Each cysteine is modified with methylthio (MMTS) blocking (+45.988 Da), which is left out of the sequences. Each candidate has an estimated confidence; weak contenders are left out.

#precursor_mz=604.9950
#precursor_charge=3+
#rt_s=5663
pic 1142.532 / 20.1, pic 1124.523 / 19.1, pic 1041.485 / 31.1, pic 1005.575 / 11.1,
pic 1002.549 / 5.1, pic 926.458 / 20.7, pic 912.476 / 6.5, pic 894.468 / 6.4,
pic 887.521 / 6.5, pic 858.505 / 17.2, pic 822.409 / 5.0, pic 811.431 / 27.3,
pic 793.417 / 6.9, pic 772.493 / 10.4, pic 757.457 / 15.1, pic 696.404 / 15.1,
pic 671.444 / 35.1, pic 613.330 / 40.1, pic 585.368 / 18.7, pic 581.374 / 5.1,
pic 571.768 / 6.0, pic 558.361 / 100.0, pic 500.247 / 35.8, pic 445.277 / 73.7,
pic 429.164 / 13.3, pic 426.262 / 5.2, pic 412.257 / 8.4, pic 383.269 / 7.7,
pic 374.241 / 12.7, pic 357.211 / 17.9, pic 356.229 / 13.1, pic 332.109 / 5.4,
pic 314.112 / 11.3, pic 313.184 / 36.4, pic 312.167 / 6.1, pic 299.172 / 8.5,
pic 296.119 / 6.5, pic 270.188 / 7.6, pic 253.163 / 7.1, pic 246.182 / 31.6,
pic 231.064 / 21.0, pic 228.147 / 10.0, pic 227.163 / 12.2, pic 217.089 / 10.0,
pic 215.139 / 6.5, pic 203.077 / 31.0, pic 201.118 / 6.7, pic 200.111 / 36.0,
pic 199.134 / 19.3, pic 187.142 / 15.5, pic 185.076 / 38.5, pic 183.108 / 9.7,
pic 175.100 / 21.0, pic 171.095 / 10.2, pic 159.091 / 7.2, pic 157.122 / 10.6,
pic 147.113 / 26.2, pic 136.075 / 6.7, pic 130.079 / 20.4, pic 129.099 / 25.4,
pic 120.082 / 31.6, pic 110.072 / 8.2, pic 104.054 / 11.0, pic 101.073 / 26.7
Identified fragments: y1 at 147.113, y2 at 246.182, y3 at 374.241, y4 at 445.277, y5 at 558.361, y6 at 671.444, y7 at 772.493, y8 at 887.521, y9 at 1002.549, b2 at 231.064, b4 at 500.247, b5 at 613.330, b7 at 811.431, b8 at 926.458, b9 at 1041.485, b10 at 1142.532, b10²⁺ at 571.768, y3-H2O at 356.229, y3-NH3 at 357.211, b7-H2O at 793.417, b10-H2O at 1124.523, int TL at 215.139, int AQV at 299.172, int TDD at 332.109, int LAQV at 412.257, int PTDD at 429.164
Rank 1: DDLRLPTDDTLLAQVK
How sure: very strong, 99%
Other candidates: n/a
Modifications: none
Calculated monoisotopic mass: 1811.9629 Da
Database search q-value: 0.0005
Protein: Eukaryotic translation initiation factor 5A-5 (EIF5A5, P56337)
Species: Solanum tuberosum
Precursor neutral mass: 1811.963 Da
Stretches of unproven order: L3-R4, P6-T7

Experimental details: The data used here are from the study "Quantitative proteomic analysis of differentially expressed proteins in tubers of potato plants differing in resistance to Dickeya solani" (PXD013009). The sample material stems from Solanum tuberosum. Proteolytic enzyme: trypsin. Spectra from Q Exactive.